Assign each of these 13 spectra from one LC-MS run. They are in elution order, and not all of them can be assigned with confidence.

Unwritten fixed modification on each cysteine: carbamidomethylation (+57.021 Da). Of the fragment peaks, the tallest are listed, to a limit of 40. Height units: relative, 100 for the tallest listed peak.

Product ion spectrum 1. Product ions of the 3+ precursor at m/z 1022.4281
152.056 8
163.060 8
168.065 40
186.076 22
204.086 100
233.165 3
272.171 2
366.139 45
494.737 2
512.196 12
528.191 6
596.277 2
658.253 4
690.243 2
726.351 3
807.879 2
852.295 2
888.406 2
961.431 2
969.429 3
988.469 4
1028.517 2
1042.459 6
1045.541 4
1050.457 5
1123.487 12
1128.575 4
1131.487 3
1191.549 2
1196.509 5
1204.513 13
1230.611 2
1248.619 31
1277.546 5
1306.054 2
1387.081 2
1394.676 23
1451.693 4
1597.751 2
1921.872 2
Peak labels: none
Putative peptide: not identified

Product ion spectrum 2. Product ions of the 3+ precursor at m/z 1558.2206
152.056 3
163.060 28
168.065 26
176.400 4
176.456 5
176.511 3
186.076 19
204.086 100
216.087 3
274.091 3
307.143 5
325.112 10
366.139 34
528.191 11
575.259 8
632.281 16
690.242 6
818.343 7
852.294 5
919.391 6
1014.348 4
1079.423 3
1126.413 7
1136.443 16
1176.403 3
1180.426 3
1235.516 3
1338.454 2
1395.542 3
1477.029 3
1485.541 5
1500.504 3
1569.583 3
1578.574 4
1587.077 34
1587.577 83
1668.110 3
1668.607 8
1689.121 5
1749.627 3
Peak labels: 307.143 [y2] | 575.259 [y5] | 632.281 [y6] | 818.343 [y8] | 919.391 [y9] | 1079.423 [y10] | 1136.443 [y11] | 1235.516 [y12] | 1395.542 [y13] | 1126.413 [b10] | 168.065 [HexNAc-2H2O oxonium] | 186.076 [HexNAc-H2O oxonium] | 204.086 [HexNAc oxonium] | 366.139 [HexHexNAc oxonium] | 528.191 [Hex2HexNAc oxonium] | 1485.541 [Y0++] | 1587.077 [Y1++] | 1587.577 [Y1++ 13C]
Putative peptide: NANGSYTCEECDSSCVGCTGEGPGNCK with an N-glycan of about 1703 Da, composition not settled, probability 90%

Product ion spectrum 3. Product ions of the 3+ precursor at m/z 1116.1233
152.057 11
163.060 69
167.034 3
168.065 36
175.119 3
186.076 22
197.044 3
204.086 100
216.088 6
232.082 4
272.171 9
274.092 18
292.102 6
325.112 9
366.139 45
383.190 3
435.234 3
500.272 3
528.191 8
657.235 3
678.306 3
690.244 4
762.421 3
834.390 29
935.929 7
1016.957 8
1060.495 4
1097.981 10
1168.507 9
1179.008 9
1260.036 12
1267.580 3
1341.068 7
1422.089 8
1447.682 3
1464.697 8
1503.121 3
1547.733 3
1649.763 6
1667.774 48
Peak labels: 175.119 [y1] | 272.171 [y2] | 435.234 [y3] | 500.272 [b5] | 383.190 [b4-H2O] | 168.065 [HexNAc-2H2O oxonium] | 186.076 [HexNAc-H2O oxonium] | 204.086 [HexNAc oxonium] | 274.092 [NeuAc-H2O oxonium] | 292.102 [NeuAc oxonium] | 366.139 [HexHexNAc oxonium] | 528.191 [Hex2HexNAc oxonium] | 657.235 [HexHexNAcNeuAc oxonium] | 678.306 [Y3+++] | 834.390 [Y1++] | 935.929 [Y2++] | 1016.957 [Y3++] | 1097.981 [Y4++] | 1179.008 [Y5++] | 1464.697 [Y0] | 1667.774 [Y1]
Putative peptide: EASIVGENETYPR plus an N-glycan near 1882 Da; its composition is open, probability 90%

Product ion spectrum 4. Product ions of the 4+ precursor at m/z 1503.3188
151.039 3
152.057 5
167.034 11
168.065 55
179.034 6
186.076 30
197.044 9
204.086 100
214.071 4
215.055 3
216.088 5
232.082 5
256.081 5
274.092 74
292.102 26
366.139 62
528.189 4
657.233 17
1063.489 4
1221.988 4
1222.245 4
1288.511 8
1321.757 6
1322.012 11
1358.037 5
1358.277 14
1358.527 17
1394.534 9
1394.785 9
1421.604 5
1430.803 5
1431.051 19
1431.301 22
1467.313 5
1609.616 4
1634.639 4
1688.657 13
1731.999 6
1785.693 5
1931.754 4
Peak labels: none
Putative peptide: none found

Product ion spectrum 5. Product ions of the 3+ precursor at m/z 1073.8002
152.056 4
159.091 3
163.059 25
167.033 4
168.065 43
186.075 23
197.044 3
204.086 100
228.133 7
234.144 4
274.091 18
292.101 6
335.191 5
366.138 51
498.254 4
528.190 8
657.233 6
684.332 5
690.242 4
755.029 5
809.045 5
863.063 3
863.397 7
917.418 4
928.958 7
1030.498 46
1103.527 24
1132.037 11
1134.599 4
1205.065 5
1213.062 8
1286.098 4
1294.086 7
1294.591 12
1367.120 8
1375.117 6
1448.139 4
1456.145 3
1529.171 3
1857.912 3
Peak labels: 234.144 [y2] | 335.191 [y3] | 498.254 [y4] | 684.332 [y5] | 228.133 [b2] | 168.065 [HexNAc-2H2O oxonium] | 186.075 [HexNAc-H2O oxonium] | 204.086 [HexNAc oxonium] | 366.138 [HexHexNAc oxonium] | 528.190 [Hex2HexNAc oxonium] | 755.029 [Y2+++] | 809.045 [Y3+++] | 863.063 [Y4+++] | 928.958 [Y0++] | 1030.498 [Y1++] | 1103.527 [Y1+Fuc++] | 1132.037 [Y2++] | 1205.065 [Y2+Fuc++] | 1213.062 [Y3++] | 1294.086 [Y4++] | 1375.117 [Y5++] | 159.091 [imm W] | 863.397 [Y4+++ 13C] | 1294.591 [Y4++ 13C]
Putative peptide: VQWEKNTTSVWYTSK carrying about 1362 Da of N-glycan of unsettled composition, probability 90%

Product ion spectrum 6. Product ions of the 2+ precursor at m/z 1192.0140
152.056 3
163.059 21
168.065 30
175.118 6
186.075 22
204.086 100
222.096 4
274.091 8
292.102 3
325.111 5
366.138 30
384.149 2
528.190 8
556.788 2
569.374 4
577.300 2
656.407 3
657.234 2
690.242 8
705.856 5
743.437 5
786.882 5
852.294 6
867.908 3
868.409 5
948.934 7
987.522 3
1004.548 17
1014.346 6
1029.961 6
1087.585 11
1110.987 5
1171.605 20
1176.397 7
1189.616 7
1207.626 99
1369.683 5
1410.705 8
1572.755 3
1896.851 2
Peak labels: 175.118 [y1] | 569.374 [y5] | 656.407 [y6] | 743.437 [y7] | 168.065 [HexNAc-2H2O oxonium] | 186.075 [HexNAc-H2O oxonium] | 204.086 [HexNAc oxonium] | 366.138 [HexHexNAc oxonium] | 528.190 [Hex2HexNAc oxonium] | 705.856 [Y2++] | 786.882 [Y3++] | 867.908 [Y4++] | 948.934 [Y5++] | 1004.548 [Y0] | 1207.626 [Y1] | 1410.705 [Y2] | 1572.755 [Y3] | 1896.851 [Y5] | 868.409 [Y4++ 13C]
Putative peptide: NFSSPILAR with an N-glycan of about 1378 Da, composition not settled, probability 90%

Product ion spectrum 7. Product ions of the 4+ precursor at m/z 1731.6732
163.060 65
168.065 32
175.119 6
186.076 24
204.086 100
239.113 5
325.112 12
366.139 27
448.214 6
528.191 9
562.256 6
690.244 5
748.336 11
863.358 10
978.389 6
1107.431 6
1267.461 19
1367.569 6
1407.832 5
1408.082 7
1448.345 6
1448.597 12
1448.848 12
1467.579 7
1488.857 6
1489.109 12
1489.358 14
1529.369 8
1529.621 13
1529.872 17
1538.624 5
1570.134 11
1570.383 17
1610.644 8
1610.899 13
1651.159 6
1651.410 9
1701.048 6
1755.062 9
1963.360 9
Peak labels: none
Putative peptide: unassigned

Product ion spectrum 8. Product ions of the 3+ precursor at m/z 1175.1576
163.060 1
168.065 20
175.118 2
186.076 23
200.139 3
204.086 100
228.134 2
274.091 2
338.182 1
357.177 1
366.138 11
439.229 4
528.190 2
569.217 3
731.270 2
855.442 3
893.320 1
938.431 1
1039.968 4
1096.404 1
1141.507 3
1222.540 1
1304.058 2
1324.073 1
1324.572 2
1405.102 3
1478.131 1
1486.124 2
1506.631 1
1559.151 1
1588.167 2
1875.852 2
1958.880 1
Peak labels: 175.118 [y1] | 338.182 [y2] | 439.229 [y3] | 228.134 [b2] | 357.177 [b3] | 200.139 [a2] | 168.065 [HexNAc-2H2O oxonium] | 186.076 [HexNAc-H2O oxonium] | 204.086 [HexNAc oxonium] | 366.138 [HexHexNAc oxonium] | 528.190 [Hex2HexNAc oxonium] | 938.431 [Y0++] | 1039.968 [Y1++] | 1141.507 [Y2++] | 1222.540 [Y3++] | 1875.852 [Y0]
Putative peptide: NIETFTCDTQNITYR plus an N-glycan near 1648 Da; its composition is open, probability 90%

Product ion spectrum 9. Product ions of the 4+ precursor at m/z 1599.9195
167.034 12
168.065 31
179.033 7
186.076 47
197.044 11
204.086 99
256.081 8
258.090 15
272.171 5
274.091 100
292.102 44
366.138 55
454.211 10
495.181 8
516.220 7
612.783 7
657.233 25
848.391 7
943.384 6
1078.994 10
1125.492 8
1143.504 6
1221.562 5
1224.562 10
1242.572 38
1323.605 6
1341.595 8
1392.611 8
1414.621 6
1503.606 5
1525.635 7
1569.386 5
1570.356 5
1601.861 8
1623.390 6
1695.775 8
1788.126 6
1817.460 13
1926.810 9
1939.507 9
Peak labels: none
Putative peptide: unidentified

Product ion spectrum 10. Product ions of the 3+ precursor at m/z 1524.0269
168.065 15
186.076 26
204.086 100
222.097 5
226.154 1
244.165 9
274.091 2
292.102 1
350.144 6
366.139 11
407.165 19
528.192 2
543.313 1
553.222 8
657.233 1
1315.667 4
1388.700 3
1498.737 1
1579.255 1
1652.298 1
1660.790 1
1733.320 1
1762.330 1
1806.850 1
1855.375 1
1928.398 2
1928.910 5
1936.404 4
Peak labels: none
Putative peptide: unidentified

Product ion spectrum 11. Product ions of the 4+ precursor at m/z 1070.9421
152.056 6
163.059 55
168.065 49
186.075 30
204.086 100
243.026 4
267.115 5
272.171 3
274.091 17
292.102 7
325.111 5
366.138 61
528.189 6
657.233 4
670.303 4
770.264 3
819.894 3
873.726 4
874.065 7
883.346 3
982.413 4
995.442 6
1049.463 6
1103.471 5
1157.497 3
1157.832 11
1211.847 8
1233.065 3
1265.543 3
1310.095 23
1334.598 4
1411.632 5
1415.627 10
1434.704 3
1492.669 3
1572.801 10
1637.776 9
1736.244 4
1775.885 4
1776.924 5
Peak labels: none
Putative peptide: no reliable match

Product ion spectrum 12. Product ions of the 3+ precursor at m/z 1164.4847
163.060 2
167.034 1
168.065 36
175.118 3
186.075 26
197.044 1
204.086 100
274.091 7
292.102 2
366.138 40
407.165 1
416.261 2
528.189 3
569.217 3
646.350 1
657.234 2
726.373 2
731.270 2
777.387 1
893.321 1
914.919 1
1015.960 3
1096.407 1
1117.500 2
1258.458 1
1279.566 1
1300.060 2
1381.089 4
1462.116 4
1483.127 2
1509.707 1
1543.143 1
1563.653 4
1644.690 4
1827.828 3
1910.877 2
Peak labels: 175.118 [y1] | 416.261 [y3] | 646.350 [y5] | 777.387 [y6] | 168.065 [HexNAc-2H2O oxonium] | 186.075 [HexNAc-H2O oxonium] | 204.086 [HexNAc oxonium] | 366.138 [HexHexNAc oxonium] | 528.189 [Hex2HexNAc oxonium] | 1015.960 [Y1++] | 1117.500 [Y2++] | 1279.566 [Y4++] | 1827.828 [Y0]
Putative peptide: GTFTDCALANMTEQIR, glycosylated (about 1664 Da of glycan, composition uncertain), probability 90%

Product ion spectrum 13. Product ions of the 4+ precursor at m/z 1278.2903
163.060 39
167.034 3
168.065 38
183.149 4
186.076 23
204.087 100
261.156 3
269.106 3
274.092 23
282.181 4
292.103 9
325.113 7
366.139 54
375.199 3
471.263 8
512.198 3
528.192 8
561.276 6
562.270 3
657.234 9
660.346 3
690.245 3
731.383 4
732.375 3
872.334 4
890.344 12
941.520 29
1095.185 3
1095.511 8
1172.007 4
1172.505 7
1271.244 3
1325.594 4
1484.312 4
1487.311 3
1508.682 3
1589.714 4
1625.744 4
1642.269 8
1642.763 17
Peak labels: none
Putative peptide: unidentified

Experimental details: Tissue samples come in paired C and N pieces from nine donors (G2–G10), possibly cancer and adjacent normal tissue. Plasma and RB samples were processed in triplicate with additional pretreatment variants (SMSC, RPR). Protein digestion was performed with trypsin. Peptide fragmentation: HCD.